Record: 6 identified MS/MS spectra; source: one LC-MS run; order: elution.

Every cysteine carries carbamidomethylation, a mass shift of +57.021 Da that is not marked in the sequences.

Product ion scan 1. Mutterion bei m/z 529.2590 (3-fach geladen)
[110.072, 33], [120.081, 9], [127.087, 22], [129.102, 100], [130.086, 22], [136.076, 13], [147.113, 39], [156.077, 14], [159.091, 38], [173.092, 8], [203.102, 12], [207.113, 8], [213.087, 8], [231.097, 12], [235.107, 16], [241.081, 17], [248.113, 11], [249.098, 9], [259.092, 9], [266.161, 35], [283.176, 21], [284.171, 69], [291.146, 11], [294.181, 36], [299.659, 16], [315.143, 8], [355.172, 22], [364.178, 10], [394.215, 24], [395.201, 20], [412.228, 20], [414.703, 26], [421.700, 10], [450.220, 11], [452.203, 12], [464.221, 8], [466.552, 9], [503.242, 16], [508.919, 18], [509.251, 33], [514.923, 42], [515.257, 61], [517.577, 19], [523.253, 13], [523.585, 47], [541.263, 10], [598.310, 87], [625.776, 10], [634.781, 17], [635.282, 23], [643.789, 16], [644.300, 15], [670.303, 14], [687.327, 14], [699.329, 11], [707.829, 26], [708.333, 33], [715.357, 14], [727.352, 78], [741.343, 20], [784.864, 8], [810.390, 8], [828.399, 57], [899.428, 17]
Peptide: [+43.0058]-KKEEEATEWQHK 99%
Mods: carbamylation on the N-terminus
Theoretical neutral mass: 1584.7532 Da
Error: +1.2 ppm
Protein: Radixin (RDX, P35241)
Protein's organism: Homo sapiens
Matched peaks:
[110.072, 33] [immonium H], [120.081, 9] [?], [127.087, 22] [?], [129.102, 100] [y1-H2O], [130.086, 22] [y1-NH3], [136.076, 13] [?], [147.113, 39] [y1], [156.077, 14] [?], [159.091, 38] [immonium W], [173.092, 8] [AT internal], [203.102, 12] [TE-CO internal], [207.113, 8] [?], [213.087, 8] [TE-H2O internal], [231.097, 12] [TE internal], [235.107, 16] [?], [241.081, 17] [EE-H2O internal], [248.113, 11] [?], [249.098, 9] [?], [259.092, 9] [EE internal], [266.161, 35] [y2-H2O], [283.176, 21] [b2-NH3], [284.171, 69] [y2], [291.146, 11] [y4-NH3++], [294.181, 36] [?], [299.659, 16] [y4++], [315.143, 8] [WQ internal], [355.172, 22] [y5-H2O++], [364.178, 10] [y5++], [394.215, 24] [?], [395.201, 20] [y3-NH3], [412.228, 20] [y3], [414.703, 26] [y6++], [421.700, 10] [b7-NH3++], [450.220, 11] [y7++], [452.203, 12] [WQH internal], [464.221, 8] [?], [466.552, 9] [?], [503.242, 16] [?], [508.919, 18] [?], [509.251, 33] [?], [514.923, 42] [?], [515.257, 61] [?], [517.577, 19] [?], [523.253, 13] [precursor-H2O+++], [523.585, 47] [precursor-NH3+++], [541.263, 10] [b4-NH3], [598.310, 87] [y4], [625.776, 10] [?], [634.781, 17] [y10-H2O++], [635.282, 23] [y10-NH3++], [643.789, 16] [y10++], [644.300, 15] [?], [670.303, 14] [b5-NH3], [687.327, 14] [b5], [699.329, 11] [y11-NH3++], [707.829, 26] [y11++], [708.333, 33] [y11++ isotope], [715.357, 14] [?], [727.352, 78] [y5], [741.343, 20] [b6-NH3], [784.864, 8] [?], [810.390, 8] [y6-H2O], [828.399, 57] [y6], [899.428, 17] [y7]

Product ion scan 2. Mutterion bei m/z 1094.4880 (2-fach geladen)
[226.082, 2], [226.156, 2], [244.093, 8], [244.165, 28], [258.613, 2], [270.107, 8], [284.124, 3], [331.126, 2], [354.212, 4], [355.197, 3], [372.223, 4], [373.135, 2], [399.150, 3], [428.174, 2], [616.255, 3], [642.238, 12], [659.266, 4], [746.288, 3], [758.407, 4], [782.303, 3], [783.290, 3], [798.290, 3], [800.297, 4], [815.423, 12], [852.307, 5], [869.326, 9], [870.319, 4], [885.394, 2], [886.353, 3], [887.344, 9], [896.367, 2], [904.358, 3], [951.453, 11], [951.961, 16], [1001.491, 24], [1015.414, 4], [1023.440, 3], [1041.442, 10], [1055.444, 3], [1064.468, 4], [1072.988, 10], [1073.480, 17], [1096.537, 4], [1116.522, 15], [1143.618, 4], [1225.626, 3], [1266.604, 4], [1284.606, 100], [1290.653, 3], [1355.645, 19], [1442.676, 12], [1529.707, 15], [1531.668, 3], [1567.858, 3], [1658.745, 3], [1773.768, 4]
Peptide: [+43.0058]-KDENESSAPADGEGGSELQPK 99%
Mods: carbamylation on the N-terminus
Theoretical neutral mass: 2186.9564 Da
Error: +2.3 ppm
Protein: Telomeric repeat-binding factor 2 (TERF2, Q15554)
Protein's organism: Homo sapiens
Matched peaks:
[226.082, 2] [EN-H2O internal], [226.156, 2] [y2-H2O], [244.093, 8] [EN internal], [244.165, 28] [y2], [258.613, 2] [?], [270.107, 8] [b2-NH3], [284.124, 3] [PAD internal], [331.126, 2] [NES internal], [354.212, 4] [y3-H2O], [355.197, 3] [y3-NH3], [372.223, 4] [y3], [373.135, 2] [ENE internal], [399.150, 3] [b3-NH3], [428.174, 2] [?], [616.255, 3] [?], [642.238, 12] [b5-NH3], [659.266, 4] [b5], [746.288, 3] [b6], [758.407, 4] [y7], [782.303, 3] [?], [783.290, 3] [?], [798.290, 3] [?], [800.297, 4] [?], [815.423, 12] [y8], [852.307, 5] [?], [869.326, 9] [?], [870.319, 4] [?], [885.394, 2] [?], [886.353, 3] [b8-H2O], [887.344, 9] [b8-NH3], [896.367, 2] [?], [904.358, 3] [b8], [951.453, 11] [?], [951.961, 16] [?], [1001.491, 24] [y10], [1015.414, 4] [?], [1023.440, 3] [?], [1041.442, 10] [?], [1055.444, 3] [b10-NH3], [1064.468, 4] [?], [1072.988, 10] [?], [1073.480, 17] [?], [1096.537, 4] [?], [1116.522, 15] [y11], [1143.618, 4] [?], [1225.626, 3] [?], [1266.604, 4] [y13-H2O], [1284.606, 100] [y13], [1290.653, 3] [?], [1355.645, 19] [y14], [1442.676, 12] [y15], [1529.707, 15] [y16], [1531.668, 3] [?], [1567.858, 3] [?], [1658.745, 3] [y17], [1773.768, 4] [?]

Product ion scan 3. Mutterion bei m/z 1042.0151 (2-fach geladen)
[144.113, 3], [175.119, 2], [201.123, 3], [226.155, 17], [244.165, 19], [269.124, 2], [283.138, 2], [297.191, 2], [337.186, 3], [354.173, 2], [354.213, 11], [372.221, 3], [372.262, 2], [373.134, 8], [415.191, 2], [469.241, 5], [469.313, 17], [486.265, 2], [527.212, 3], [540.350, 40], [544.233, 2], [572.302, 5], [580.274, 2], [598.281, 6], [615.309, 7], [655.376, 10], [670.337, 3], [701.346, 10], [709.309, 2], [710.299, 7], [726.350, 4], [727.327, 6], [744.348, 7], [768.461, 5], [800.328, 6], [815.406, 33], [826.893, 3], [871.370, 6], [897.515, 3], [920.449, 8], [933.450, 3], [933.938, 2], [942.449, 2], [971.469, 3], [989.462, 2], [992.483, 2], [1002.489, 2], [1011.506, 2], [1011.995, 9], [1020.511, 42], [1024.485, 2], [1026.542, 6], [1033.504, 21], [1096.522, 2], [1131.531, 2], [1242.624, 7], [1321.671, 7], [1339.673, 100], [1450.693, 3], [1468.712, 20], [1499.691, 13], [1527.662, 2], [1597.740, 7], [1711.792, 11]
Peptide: [+43.0058]-VTKNEEPSEEEIDAPKPK 99%
Mods: carbamylation on the N-terminus
Theoretical neutral mass: 2082.0117 Da
Error: +1.9 ppm
Protein: Nucleolar RNA helicase 2 (DDX21, Q9NR30)
Protein's organism: Homo sapiens
Matched peaks:
[144.113, 3] [?], [175.119, 2] [?], [201.123, 3] [?], [226.155, 17] [y2-H2O], [244.165, 19] [y2], [269.124, 2] [?], [283.138, 2] [?], [297.191, 2] [APK internal], [337.186, 3] [?], [354.173, 2] [?], [354.213, 11] [b3-H2O], [372.221, 3] [b3], [372.262, 2] [y3], [373.134, 8] [NEE internal], [415.191, 2] [?], [469.241, 5] [b4-NH3], [469.313, 17] [y4], [486.265, 2] [b4], [527.212, 3] [?], [540.350, 40] [y5], [544.233, 2] [?], [572.302, 5] [?], [580.274, 2] [?], [598.281, 6] [b5-NH3], [615.309, 7] [b5], [655.376, 10] [y6], [670.337, 3] [y12++], [701.346, 10] [?], [709.309, 2] [?], [710.299, 7] [?], [726.350, 4] [b6-H2O], [727.327, 6] [b6-NH3], [744.348, 7] [b6], [768.461, 5] [y7], [800.328, 6] [?], [815.406, 33] [?], [826.893, 3] [?], [871.370, 6] [?], [897.515, 3] [y8], [920.449, 8] [b16++], [933.450, 3] [?], [933.938, 2] [?], [942.449, 2] [?], [971.469, 3] [?], [989.462, 2] [?], [992.483, 2] [?], [1002.489, 2] [?], [1011.506, 2] [?], [1011.995, 9] [?], [1020.511, 42] [?], [1024.485, 2] [?], [1026.542, 6] [y9], [1033.504, 21] [precursor-NH3++], [1096.522, 2] [?], [1131.531, 2] [?], [1242.624, 7] [y11], [1321.671, 7] [y12-H2O], [1339.673, 100] [y12], [1450.693, 3] [y13-H2O], [1468.712, 20] [y13], [1499.691, 13] [?], [1527.662, 2] [?], [1597.740, 7] [y14], [1711.792, 11] [b15]

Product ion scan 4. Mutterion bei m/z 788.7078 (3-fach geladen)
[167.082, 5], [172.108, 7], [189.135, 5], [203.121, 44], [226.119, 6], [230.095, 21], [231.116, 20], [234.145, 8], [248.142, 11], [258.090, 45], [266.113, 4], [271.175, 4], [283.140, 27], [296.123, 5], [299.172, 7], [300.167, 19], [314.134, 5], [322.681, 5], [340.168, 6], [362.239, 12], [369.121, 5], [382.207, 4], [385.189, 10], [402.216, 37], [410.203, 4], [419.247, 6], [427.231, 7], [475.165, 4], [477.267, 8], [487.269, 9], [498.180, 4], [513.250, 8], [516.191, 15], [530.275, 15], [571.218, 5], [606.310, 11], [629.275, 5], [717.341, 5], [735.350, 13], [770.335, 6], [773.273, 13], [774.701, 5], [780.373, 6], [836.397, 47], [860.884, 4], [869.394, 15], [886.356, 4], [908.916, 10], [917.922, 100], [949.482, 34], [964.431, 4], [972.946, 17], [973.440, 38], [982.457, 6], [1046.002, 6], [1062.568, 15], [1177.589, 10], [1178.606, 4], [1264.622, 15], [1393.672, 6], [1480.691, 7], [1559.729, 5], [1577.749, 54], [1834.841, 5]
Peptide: [+43.0058]-MVKQPCPSESDIITEEDKSK 99%
Mods: carbamylation on the N-terminus
Theoretical neutral mass: 2363.0985 Da
Error: +1.3 ppm
Protein: PC4 and SFRS1-interacting protein (PSIP1, O75475)
Protein's organism: Homo sapiens
Matched peaks:
[167.082, 5] [?], [172.108, 7] [?], [189.135, 5] [?], [203.121, 44] [?], [226.119, 6] [QP internal], [230.095, 21] [PC-CO internal], [231.116, 20] [?], [234.145, 8] [y2], [248.142, 11] [?], [258.090, 45] [PC internal], [266.113, 4] [?], [271.175, 4] [?], [283.140, 27] [?], [296.123, 5] [PSE-H2O internal], [299.172, 7] [?], [300.167, 19] [?], [314.134, 5] [PSE internal], [322.681, 5] [?], [340.168, 6] [?], [362.239, 12] [y3], [369.121, 5] [?], [382.207, 4] [?], [385.189, 10] [b3-NH3], [402.216, 37] [b3], [410.203, 4] [?], [419.247, 6] [?], [427.231, 7] [?], [475.165, 4] [TEED internal], [477.267, 8] [y4], [487.269, 9] [?], [498.180, 4] [?], [513.250, 8] [b4-NH3], [516.191, 15] [PSESD internal], [530.275, 15] [b4], [571.218, 5] [PCPSE internal], [606.310, 11] [y5], [629.275, 5] [PSESDI internal], [717.341, 5] [y6-H2O], [735.350, 13] [y6], [770.335, 6] [b6-NH3], [773.273, 13] [?], [774.701, 5] [?], [780.373, 6] [y14-H2O++], [836.397, 47] [y7], [860.884, 4] [y15-NH3++], [869.394, 15] [y15++], [886.356, 4] [?], [908.916, 10] [y16-H2O++], [917.922, 100] [y16++], [949.482, 34] [y8], [964.431, 4] [?], [972.946, 17] [y17-H2O++], [973.440, 38] [y17-NH3++], [982.457, 6] [?], [1046.002, 6] [y18++], [1062.568, 15] [y9], [1177.589, 10] [y10], [1178.606, 4] [?], [1264.622, 15] [y11], [1393.672, 6] [y12], [1480.691, 7] [y13], [1559.729, 5] [y14-H2O], [1577.749, 54] [y14], [1834.841, 5] [y16]

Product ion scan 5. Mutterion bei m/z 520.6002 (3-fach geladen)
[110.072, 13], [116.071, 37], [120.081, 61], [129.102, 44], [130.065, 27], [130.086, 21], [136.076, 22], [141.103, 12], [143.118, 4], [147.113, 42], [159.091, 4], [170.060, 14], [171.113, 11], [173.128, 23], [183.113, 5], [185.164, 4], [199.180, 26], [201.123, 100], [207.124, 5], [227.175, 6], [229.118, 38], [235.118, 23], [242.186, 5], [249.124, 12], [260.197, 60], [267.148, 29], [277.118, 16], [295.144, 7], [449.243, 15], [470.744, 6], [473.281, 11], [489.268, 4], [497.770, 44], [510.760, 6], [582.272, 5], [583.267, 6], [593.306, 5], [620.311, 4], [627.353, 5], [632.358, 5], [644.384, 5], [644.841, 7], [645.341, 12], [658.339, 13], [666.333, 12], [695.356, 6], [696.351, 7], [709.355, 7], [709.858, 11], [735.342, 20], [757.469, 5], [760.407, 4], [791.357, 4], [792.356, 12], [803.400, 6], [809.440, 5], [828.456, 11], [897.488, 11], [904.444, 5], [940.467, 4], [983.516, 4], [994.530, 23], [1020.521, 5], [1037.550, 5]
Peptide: [+43.0058]-VEFFPHQEKDIK 99%
Mods: carbamylation on the N-terminus
Theoretical neutral mass: 1558.7780 Da
Error: +0.5 ppm
Protein: RNA-binding protein 26 (RBM26, Q5T8P6)
Protein's organism: Homo sapiens
Matched peaks:
[110.072, 13] [immonium H], [116.071, 37] [?], [120.081, 61] [immonium F], [129.102, 44] [y1-H2O], [130.065, 27] [?], [130.086, 21] [y1-NH3], [136.076, 22] [?], [141.103, 12] [?], [143.118, 4] [?], [147.113, 42] [y1], [159.091, 4] [?], [170.060, 14] [?], [171.113, 11] [?], [173.128, 23] [?], [183.113, 5] [?], [185.164, 4] [?], [199.180, 26] [?], [201.123, 100] [?], [207.124, 5] [?], [227.175, 6] [?], [229.118, 38] [?], [235.118, 23] [?], [242.186, 5] [y2-H2O], [249.124, 12] [?], [260.197, 60] [y2], [267.148, 29] [?], [277.118, 16] [?], [295.144, 7] [?], [449.243, 15] [y7++], [470.744, 6] [?], [473.281, 11] [?], [489.268, 4] [?], [497.770, 44] [y8++], [510.760, 6] [?], [582.272, 5] [?], [583.267, 6] [?], [593.306, 5] [?], [620.311, 4] [PHQEK internal], [627.353, 5] [?], [632.358, 5] [y5], [644.384, 5] [?], [644.841, 7] [y10++], [645.341, 12] [?], [658.339, 13] [?], [666.333, 12] [?], [695.356, 6] [?], [696.351, 7] [?], [709.355, 7] [y11++], [709.858, 11] [y11++ isotope], [735.342, 20] [PHQEKD internal], [757.469, 5] [?], [760.407, 4] [y6], [791.357, 4] [?], [792.356, 12] [?], [803.400, 6] [?], [809.440, 5] [?], [828.456, 11] [?], [897.488, 11] [y7], [904.444, 5] [?], [940.467, 4] [?], [983.516, 4] [?], [994.530, 23] [y8], [1020.521, 5] [?], [1037.550, 5] [?]

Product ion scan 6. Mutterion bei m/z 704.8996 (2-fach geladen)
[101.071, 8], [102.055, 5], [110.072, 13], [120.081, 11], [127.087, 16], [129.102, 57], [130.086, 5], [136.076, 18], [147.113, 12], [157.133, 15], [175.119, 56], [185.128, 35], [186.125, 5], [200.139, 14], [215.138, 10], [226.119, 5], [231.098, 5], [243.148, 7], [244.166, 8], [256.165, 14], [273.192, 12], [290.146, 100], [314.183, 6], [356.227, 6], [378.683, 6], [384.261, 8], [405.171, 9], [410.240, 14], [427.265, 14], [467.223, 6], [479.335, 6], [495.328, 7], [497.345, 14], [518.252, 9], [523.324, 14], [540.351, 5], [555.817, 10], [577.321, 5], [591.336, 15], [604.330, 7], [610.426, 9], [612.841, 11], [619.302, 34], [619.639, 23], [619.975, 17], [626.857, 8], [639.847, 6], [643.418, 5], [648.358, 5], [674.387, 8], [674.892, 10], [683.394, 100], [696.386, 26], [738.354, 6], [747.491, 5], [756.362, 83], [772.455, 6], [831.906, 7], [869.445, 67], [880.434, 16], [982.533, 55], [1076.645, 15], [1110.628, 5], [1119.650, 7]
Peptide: [+43.0058]-LAAKLIHTLDDR 95%; or LAAK[+43.0058]LIHTLDDR 5%
The site of the modification is ambiguous.
Mods: carbamylation on the N-terminus
Theoretical neutral mass: 1407.7834 Da
Error: +0.9 ppm
Protein: Serrate RNA effector molecule homolog (SRRT, Q9BXP5)
Protein's organism: Homo sapiens
Matched peaks (best match):
[101.071, 8] [?], [102.055, 5] [?], [110.072, 13] [immonium H], [120.081, 11] [?], [127.087, 16] [?], [129.102, 57] [a1], [130.086, 5] [?], [136.076, 18] [?], [147.113, 12] [?], [157.133, 15] [?], [175.119, 56] [y1], [185.128, 35] [?], [186.125, 5] [?], [200.139, 14] [a2], [215.138, 10] [TL internal], [226.119, 5] [?], [231.098, 5] [?], [243.148, 7] [?], [244.166, 8] [?], [256.165, 14] [?], [273.192, 12] [?], [290.146, 100] [y2], [314.183, 6] [?], [356.227, 6] [?], [378.683, 6] [y6++], [384.261, 8] [AAKL internal], [405.171, 9] [y3], [410.240, 14] [b4-NH3], [427.265, 14] [b4], [467.223, 6] [HTLD internal], [479.335, 6] [?], [495.328, 7] [?], [497.345, 14] [?], [518.252, 9] [y4], [523.324, 14] [b5-NH3], [540.351, 5] [b5], [555.817, 10] [y9++], [577.321, 5] [?], [591.336, 15] [y10++], [604.330, 7] [?], [610.426, 9] [?], [612.841, 11] [?], [619.302, 34] [y5], [619.639, 23] [?], [619.975, 17] [?], [626.857, 8] [y11++], [639.847, 6] [?], [643.418, 5] [?], [648.358, 5] [?], [674.387, 8] [?], [674.892, 10] [?], [683.394, 100] [?], [696.386, 26] [precursor-NH3++], [738.354, 6] [y6-H2O], [747.491, 5] [?], [756.362, 83] [y6], [772.455, 6] [?], [831.906, 7] [?], [869.445, 67] [y7], [880.434, 16] [?], [982.533, 55] [y8], [1076.645, 15] [?], [1110.628, 5] [y9], [1119.650, 7] [b10]

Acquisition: The sample derives from Homo sapiens. Sample conditions: strain: LoVo. The peptides result from digestion with trypsin. Fragmented using HCD.